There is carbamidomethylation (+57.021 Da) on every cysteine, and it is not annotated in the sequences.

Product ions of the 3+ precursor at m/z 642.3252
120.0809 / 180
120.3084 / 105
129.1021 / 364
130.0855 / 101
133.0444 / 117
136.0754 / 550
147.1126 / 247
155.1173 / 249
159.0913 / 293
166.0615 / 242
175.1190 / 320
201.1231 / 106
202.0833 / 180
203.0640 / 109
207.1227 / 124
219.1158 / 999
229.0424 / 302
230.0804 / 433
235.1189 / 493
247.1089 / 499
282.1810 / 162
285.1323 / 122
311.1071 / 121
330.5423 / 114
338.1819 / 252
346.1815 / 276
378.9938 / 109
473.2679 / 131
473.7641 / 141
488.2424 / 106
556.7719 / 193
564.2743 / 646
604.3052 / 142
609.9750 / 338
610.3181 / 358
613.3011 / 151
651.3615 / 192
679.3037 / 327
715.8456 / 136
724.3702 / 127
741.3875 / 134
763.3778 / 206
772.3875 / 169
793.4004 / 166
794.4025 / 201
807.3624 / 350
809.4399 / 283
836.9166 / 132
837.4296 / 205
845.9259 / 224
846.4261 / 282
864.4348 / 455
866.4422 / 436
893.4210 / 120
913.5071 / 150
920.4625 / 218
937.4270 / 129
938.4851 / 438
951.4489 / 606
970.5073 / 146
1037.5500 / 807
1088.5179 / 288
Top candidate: PHFLTQLHSTFQTPDR
Confidence: firm, 99%
Modified residues: none; Elemental formula: C87H129N25O25; Mass error: -2.8 ppm; Intensity explained: 28%; Bond coverage: 11 of 15; Order not shown by the fragments: T5-Q6, F11-Q12, T13-D15
Explained peaks: y8+ 951.4489; b2+ 235.1189; y7+ 864.4348; y15+++ 609.9750; y1+ 175.1190; y9+ 1088.5179; y7-H2O+ 846.4261; int LHS 338.1819; y14++ 845.9259; y6+ 763.3778; y14-NH3++ 837.4296; imm. F 120.0809; y13++ 772.3875; y12++ 715.8456; y14-H2O++ 836.9166; b6+ 724.3702; a2+ 207.1227; y4+ 488.2424

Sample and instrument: The sample was taken from Homo sapiens. Conditions of this sample: material: frontal cortex; clinical group: Alzheimer's disease. The enzyme used for digestion was trypsin. The instrument was Orbitrap Eclipse, and the fragmentation method was HCD.